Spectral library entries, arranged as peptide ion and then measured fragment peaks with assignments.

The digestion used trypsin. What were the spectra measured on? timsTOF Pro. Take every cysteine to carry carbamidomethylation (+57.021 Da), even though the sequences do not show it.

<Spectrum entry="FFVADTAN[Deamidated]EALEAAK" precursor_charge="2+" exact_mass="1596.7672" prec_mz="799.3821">
<msms>
<peak mass="267.1477" h="56" label="a2"/>
<peak mass="268.1471" h="21"/>
<peak mass="288.1188" h="11" label="int(ADT)"/>
<peak mass="295.1415" h="88" label="b2"/>
<peak mass="296.7467" h="14"/>
<peak mass="297.1414" h="21"/>
<peak mass="315.1287" h="15"/>
<peak mass="316.0922" h="13"/>
<peak mass="317.1396" h="11"/>
<peak mass="359.1506" h="14"/>
<peak mass="383.1923" h="11"/>
<peak mass="394.2064" h="23" label="b3"/>
<peak mass="401.2009" h="11" label="y4-NH3"/>
<peak mass="411.2251" h="14"/>
<peak mass="420.2179" h="14"/>
<peak mass="433.2003" h="10"/>
<peak mass="450.2305" h="14" label="y9-H2O(2+)"/>
<peak mass="458.2227" h="25"/>
<peak mass="486.2462" h="22"/>
<peak mass="493.2429" h="11"/>
<peak mass="527.2676" h="11"/>
<peak mass="561.7615" h="12"/>
<peak mass="573.4514" h="11"/>
<peak mass="580.2556" h="11"/>
<peak mass="581.2782" h="10"/>
<peak mass="581.3359" h="12"/>
<peak mass="582.3247" h="11"/>
<peak mass="590.3046" h="10"/>
<peak mass="592.2673" h="13"/>
<peak mass="603.3495" h="10"/>
<peak mass="605.3259" h="27"/>
<peak mass="619.2970" h="13"/>
<peak mass="627.3937" h="11"/>
<peak mass="640.8016" h="14"/>
<peak mass="642.6362" h="11"/>
<peak mass="643.8118" h="26" label="y13-NH3(2+)"/>
<peak mass="652.3253" h="100" label="y13(2+)"/>
<peak mass="653.7721" h="12"/>
<peak mass="655.2820" h="11"/>
<peak mass="656.3483" h="11"/>
<peak mass="657.3417" h="11"/>
<peak mass="657.3540" h="12"/>
<peak mass="658.5610" h="11"/>
<peak mass="662.8334" h="15"/>
<peak mass="665.3492" h="13"/>
<peak mass="667.0661" h="10"/>
<peak mass="671.3371" h="10"/>
<peak mass="681.3057" h="15"/>
<peak mass="681.5680" h="11"/>
<peak mass="694.3372" h="15"/>
<peak mass="702.7396" h="17"/>
<peak mass="709.3604" h="11"/>
<peak mass="713.4070" h="58"/>
<peak mass="718.5640" h="21"/>
<peak mass="722.9435" h="19"/>
<peak mass="725.8373" h="13"/>
<peak mass="726.8260" h="11"/>
<peak mass="731.3901" h="34" label="y7"/>
<peak mass="734.3455" h="12" label="b7-H2O"/>
<peak mass="744.8698" h="11"/>
<peak mass="750.8461" h="13"/>
<peak mass="772.8735" h="15"/>
<peak mass="775.3100" h="12"/>
<peak mass="778.4312" h="15"/>
<peak mass="781.4160" h="12"/>
<peak mass="783.8659" h="15"/>
<peak mass="790.3282" h="16"/>
<peak mass="801.8771" h="16"/>
<peak mass="805.2414" h="10"/>
<peak mass="814.4611" h="11"/>
<peak mass="821.3452" h="10"/>
<peak mass="833.2881" h="11"/>
<peak mass="846.4061" h="12"/>
<peak mass="846.4243" h="17" label="y8"/>
<peak mass="847.3917" h="14"/>
<peak mass="862.3442" h="12"/>
<peak mass="870.4529" h="11"/>
<peak mass="883.3627" h="13"/>
<peak mass="896.3771" h="11"/>
<peak mass="901.4946" h="11"/>
<peak mass="917.4367" h="14"/>
<peak mass="917.4559" h="28" label="y9"/>
<peak mass="927.4315" h="10"/>
<peak mass="991.3826" h="11"/>
<peak mass="996.4116" h="11" label="b9"/>
<peak mass="1003.5416" h="19"/>
<peak mass="1005.5513" h="11"/>
<peak mass="1018.4915" h="12"/>
<peak mass="1018.5143" h="19" label="y10"/>
<peak mass="1089.3606" h="12"/>
<peak mass="1102.6007" h="12"/>
<peak mass="1128.6211" h="11"/>
<peak mass="1133.5245" h="12" label="y11"/>
<peak mass="1134.5203" h="26"/>
<peak mass="1204.5547" h="41" label="y12"/>
<peak mass="1206.5438" h="19"/>
<peak mass="1217.6064" h="13"/>
<peak mass="1271.6226" h="10"/>
<peak mass="1304.6099" h="11"/>
<peak mass="1305.6290" h="14"/>
</msms>
</Spectrum>
Posterior probability: 0.98